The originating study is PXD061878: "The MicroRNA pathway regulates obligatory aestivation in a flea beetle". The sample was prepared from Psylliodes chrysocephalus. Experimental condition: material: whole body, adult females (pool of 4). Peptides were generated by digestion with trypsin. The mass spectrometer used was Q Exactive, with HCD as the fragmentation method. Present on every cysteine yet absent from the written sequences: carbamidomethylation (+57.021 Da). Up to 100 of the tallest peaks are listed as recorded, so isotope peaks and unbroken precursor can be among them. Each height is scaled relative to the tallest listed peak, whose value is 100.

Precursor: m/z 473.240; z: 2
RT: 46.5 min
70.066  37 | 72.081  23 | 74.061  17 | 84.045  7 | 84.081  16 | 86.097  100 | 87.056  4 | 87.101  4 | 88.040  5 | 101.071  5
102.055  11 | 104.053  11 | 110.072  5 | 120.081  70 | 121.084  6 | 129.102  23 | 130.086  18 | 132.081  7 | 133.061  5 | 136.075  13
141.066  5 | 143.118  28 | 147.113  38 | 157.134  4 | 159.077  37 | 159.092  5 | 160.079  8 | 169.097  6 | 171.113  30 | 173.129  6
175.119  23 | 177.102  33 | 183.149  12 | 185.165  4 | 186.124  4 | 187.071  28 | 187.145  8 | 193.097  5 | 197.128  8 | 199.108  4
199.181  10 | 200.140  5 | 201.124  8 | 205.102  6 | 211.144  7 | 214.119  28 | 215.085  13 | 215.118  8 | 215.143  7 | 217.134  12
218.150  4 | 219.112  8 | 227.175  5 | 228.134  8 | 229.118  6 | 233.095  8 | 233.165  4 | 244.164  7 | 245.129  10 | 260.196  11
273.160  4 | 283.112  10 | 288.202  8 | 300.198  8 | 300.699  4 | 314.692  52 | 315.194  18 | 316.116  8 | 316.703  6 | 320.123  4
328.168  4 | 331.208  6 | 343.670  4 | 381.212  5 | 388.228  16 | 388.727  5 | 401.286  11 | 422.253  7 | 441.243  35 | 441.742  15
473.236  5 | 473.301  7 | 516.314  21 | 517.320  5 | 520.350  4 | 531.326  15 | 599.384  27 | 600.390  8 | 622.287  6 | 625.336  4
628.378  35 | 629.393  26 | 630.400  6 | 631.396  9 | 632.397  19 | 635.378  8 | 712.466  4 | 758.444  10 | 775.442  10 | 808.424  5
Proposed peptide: M[Oxidation]YDLFIK (prob. 98%)
PTMs: oxidation on M1; Molecular formula: C45H68N8O12S; Monoisotopic mass: 944.4677 Da; Bond coverage: 4 of 6
Explained peaks: 84.081 (imm K-NH3) | 86.097 (imm L/I) | 87.101 (imm L/I 13C) | 88.040 (imm D) | 104.053 (imm M) | 120.081 (imm F) | 121.084 (imm F 13C) | 129.102 (y1-H2O) | 130.086 (y1-NH3) | 136.075 (imm Y) | 147.113 (y1) | 260.196 (y2) | 283.112 (a2) | 441.243 (prec-CH4SO++) | 441.742 (prec-CH4SO++ 13C) | 520.350 (y4) | 622.287 (b5-CH4SO) | 635.378 (y5)